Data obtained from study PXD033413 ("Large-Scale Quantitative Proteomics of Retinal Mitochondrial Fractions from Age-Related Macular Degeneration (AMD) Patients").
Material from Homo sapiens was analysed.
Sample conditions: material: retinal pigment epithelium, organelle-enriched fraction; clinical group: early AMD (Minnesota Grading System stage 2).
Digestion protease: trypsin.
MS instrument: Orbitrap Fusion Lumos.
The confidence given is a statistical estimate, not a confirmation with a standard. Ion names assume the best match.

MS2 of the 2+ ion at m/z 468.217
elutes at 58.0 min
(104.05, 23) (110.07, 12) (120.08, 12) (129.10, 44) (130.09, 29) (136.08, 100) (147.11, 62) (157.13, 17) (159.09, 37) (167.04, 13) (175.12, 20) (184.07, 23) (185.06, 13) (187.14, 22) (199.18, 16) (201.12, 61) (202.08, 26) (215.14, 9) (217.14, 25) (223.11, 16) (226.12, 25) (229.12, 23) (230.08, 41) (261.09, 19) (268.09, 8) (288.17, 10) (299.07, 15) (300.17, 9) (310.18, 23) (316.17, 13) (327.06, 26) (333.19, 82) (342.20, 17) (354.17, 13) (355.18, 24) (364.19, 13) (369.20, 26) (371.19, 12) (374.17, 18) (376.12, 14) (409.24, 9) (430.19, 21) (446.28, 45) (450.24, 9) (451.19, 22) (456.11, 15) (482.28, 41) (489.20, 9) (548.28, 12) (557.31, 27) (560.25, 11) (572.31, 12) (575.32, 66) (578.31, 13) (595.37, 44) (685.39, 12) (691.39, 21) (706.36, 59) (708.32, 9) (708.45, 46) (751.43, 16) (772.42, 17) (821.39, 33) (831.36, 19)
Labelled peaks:
147.11: y1 +K
333.19: y2 +W
446.28: y3 +L
575.32: y4 +E
706.36: y5 +M
821.39: y6 +D
230.08: b2 +ND
129.10: y1-H2O
130.09: y1-NH3
316.17: y2-NH3
557.31: y4-H2O
202.08: a2
374.17: int(MEL)
376.12: int(DME)
489.20: int(DMEL)
560.25: int(MELW)
104.05: imm M
159.09: imm W
Call: NDMELWK, 0.99
Mods: none
Molecular formula: C41H62N10O13S
Backbone bonds with an ion: 6 of 6
Protein: Sterol 26-hydroxylase, mitochondrial (CYP27A1, Q02318)
Taxon: Homo sapiens
Observed mass: 934.419 Da
Order taken from the database: none